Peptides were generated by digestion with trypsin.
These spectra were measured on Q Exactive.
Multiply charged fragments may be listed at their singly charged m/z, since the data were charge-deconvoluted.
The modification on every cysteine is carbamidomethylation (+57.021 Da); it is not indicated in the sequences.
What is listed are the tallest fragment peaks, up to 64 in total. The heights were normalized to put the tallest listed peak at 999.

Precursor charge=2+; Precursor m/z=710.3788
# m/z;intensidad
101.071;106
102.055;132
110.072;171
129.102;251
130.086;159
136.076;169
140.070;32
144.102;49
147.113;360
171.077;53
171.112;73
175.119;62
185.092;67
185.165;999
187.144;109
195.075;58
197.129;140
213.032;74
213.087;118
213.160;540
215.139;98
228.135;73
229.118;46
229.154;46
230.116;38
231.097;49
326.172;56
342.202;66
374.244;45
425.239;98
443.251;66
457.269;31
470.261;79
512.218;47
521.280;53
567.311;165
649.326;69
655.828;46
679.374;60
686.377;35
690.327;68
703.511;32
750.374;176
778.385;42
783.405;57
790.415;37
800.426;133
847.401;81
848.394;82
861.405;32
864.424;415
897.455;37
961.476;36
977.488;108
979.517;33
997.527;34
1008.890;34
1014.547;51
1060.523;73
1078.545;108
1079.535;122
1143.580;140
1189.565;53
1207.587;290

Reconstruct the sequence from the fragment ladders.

In neutral form, the 2+ precursor at m/z 710.3788 has a mass of 1418.743 Da.

Here is the y series, read from the C-terminus and starting from water plus a proton (19.018):
y1 147.113: +128.095 = K
y3 374.244: +227.131 = a gap that could be A + R, or L/I + N, or Q + V
y4 521.280: +147.036 = M(+15.99)
y5 649.326: +128.046 = Q
y6 750.374: +101.048 = T
y7 864.424: +114.050 = N
y9 1078.545: +214.121 = a gap that could be L/I + T
y10 1207.587: +129.042 = E
From the last y ion to the intact peptide (MH+): 212.16 = a gap that could be L/I + V

Reading from the N-terminal end, the b series starts at a proton (1.007):
b2 213.160: +212.153 = a gap that could be L/I + V
b3 342.202: +129.042 = E
b4 443.251: +101.049 = T

b 443.251 plus y 864.424 differs from the neutral mass plus two protons by 113.08 = L/I

These steps get as far as {212.153}ETLNTQM(ox){227.131}K, leaving the gaps open. Leu and Ile weigh the same, so both are written L.

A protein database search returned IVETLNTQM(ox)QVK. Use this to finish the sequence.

212.153 Da is IV, whose residues add up to 212.152.
227.131 Da is QV, whose residues add up to 227.127.
Peptide mass: 1418.744 Da (calculated).

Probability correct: 99%
Fragment annotation: y1 = 147.113, y3 = 374.244, y4 = 521.280, y5 = 649.326, y6 = 750.374, y7 = 864.424, y9 = 1078.545, y10 = 1207.587, b2 = 213.160, b3 = 342.202, b4 = 443.251, y1-H2O = 129.102, y1-NH3 = 130.086, y2-NH3 = 229.154, y7-CH4SO = 800.426, y7-NH3 = 847.401, y10-H2O = 1189.565, b4-H2O = 425.239, a2 = 185.165, internal-TL-CO = 187.144, internal-TL-H2O = 197.129, internal-ET-H2O = 213.087, internal-TL = 215.139, internal-LN = 228.135, internal-VE = 229.118, internal-TQ = 230.116, internal-ET = 231.097, imm Q = 101.071, imm E = 102.055